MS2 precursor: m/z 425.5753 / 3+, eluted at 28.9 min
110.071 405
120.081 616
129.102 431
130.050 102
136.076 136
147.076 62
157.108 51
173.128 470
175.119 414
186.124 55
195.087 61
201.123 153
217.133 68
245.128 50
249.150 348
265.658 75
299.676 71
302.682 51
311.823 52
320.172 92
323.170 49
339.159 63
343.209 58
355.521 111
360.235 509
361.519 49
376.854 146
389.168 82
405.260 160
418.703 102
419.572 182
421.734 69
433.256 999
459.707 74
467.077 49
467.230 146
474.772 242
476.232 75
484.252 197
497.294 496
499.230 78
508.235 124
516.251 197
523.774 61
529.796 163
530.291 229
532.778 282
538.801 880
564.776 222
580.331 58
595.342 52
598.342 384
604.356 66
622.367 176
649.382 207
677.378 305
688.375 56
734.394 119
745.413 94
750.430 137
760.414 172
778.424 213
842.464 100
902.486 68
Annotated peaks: 175.119: y1 +R, 360.235: y3 +GK, 497.294: y4 +H, 249.150: y4^2, 598.342: y5 +T, 299.676: y5^2, 745.413: y6 +F, 842.464: y7 +P, 421.734: y7^2, 320.172: b2 +RY, 433.256: b3 +I, 217.133: b3^2, 265.658: b4^2 +P, 677.378: b5 +F, 778.424: b6 +T, 157.108: y1-18, 343.209: y3-17, 580.331: y5-18, 760.414: b6-18, 405.260: a3, 649.382: a5, 750.430: a6, 419.572: parent-18^3, 186.124: GK internal, 195.087: HG internal, 245.128: PF internal, 110.071: imm(H), 120.081: imm(F), 136.076: imm(Y)
Proposed sequence: RYIPFTHGKR
Certainty: firm, 99%
Next best: none
PTMs: none
Chemical formula: C59H91N19O13
Monoisotopic mass: 1273.7044 Da
Share of listed intensity explained: 55%
Bonds covered: 7 of 9
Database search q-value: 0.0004
From protein: Protein RER1 (RER1, O15258)
Species: Homo sapiens
Observed mass: 1273.704 Da
Order not fixed by the main ion series: R1-Y2, G8-K9

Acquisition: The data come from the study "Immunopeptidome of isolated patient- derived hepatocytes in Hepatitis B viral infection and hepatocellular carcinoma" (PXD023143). Sample origin: Homo sapiens. Proteolytic digestion was not part of the sample preparation. Acquired on Orbitrap Fusion Lumos with HCD.